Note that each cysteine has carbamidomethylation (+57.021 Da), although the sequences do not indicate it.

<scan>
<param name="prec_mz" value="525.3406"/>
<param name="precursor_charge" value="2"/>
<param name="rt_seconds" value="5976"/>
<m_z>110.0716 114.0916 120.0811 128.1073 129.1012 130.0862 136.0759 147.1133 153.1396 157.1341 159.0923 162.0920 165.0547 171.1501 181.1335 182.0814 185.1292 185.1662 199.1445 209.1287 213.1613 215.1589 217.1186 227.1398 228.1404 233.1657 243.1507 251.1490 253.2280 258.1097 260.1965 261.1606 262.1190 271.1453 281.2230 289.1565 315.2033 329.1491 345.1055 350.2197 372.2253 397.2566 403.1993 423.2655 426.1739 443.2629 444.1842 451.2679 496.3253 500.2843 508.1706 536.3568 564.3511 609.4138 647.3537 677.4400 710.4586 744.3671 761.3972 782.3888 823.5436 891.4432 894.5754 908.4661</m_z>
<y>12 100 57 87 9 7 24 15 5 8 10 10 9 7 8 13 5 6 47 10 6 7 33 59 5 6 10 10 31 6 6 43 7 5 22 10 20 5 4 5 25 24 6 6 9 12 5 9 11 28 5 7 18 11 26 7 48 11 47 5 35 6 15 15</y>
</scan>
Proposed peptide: [+42.0106]-LAITLVHLK
Match probability: 0.80
Runners-up: other (0.20)
Fragment assignments:
  110.0716 imm. H
  128.1073 a1
  129.1012 y1-H2O
  130.0862 y1-NH3
  147.1133 y1
  199.1445 a2
  209.1287 b2-H2O
  227.1398 b2
  228.1404 b2 iso1
  260.1965 y2
  350.2197 int LVH
  397.2566 y3
  423.2655 b4-H2O
  451.2679 int TLVH
  496.3253 y4
  609.4138 y5
  710.4586 y6
  823.5436 y7
  894.5754 y8

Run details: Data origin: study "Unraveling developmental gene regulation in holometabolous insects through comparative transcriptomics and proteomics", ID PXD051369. Material from Bombyx mori was analysed. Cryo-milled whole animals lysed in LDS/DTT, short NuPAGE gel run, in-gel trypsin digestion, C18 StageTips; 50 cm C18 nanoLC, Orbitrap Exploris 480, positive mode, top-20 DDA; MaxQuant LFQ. Protease for the digest: trypsin. Acquired on Orbitrap Exploris 480 with HCD.